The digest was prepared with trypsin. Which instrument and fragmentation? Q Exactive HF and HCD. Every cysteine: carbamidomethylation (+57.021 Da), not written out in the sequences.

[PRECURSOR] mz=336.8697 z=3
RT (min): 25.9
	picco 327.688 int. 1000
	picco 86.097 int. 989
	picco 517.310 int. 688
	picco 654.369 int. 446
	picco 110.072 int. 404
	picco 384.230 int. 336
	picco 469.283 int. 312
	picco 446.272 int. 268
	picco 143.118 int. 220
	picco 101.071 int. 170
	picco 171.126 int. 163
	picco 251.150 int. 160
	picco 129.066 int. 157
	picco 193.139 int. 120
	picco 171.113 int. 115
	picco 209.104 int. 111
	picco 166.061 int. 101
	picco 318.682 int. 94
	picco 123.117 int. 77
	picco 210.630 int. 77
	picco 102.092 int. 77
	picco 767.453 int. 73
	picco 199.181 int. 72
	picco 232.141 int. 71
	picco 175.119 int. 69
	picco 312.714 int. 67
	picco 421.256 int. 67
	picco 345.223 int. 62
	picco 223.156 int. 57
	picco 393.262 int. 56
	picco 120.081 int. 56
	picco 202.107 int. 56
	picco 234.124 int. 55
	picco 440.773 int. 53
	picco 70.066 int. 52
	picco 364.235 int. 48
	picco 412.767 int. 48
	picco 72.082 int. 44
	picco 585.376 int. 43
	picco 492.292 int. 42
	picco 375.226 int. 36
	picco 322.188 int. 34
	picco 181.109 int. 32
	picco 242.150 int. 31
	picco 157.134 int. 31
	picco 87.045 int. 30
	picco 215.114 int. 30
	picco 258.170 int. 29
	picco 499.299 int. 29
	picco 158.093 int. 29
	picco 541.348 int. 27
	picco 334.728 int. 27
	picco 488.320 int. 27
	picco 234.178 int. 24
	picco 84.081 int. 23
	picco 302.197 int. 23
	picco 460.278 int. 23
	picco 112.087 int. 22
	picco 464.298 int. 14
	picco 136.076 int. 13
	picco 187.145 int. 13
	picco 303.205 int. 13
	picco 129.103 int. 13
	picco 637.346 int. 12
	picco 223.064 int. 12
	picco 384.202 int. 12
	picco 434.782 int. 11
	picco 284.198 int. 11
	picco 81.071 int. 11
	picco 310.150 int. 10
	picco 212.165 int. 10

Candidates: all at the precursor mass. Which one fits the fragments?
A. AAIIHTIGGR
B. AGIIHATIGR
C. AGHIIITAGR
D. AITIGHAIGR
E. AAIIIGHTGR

Option B, AGIIHATIGR.

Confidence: 0.99
Peak labels:
m/z 86.097: immonium L/I
m/z 101.071: a2
m/z 110.072: immonium H
m/z 112.087: immonium R-NH3
m/z 129.066: b2
m/z 143.118: internal-GI-CO
m/z 158.093: y1-NH3
m/z 171.113: internal-GI
m/z 175.119: y1
m/z 181.109: internal-HA-CO
m/z 209.104: internal-HA
m/z 215.114: y2-NH3
m/z 223.156: internal-IH-CO
m/z 232.141: y2
m/z 242.150: b3
m/z 251.150: internal-IH
m/z 284.198: internal-GII
m/z 310.150: internal-HAT
m/z 318.682: y6-H2O 2+
m/z 322.188: internal-IHA
m/z 327.688: y6 2+
m/z 345.223: y3
m/z 364.235: internal-IIH
m/z 375.226: y7-H2O 2+
m/z 384.230: y7 2+
m/z 421.256: internal-GIIH
m/z 440.773: y8 2+
m/z 446.272: y4
m/z 460.278: y9-H2O 2+
m/z 464.298: a5
m/z 469.283: y9 2+
m/z 492.292: b5
m/z 499.299: y5-H2O
m/z 517.310: y5
m/z 637.346: y6-NH3
m/z 654.369: y6
m/z 767.453: y7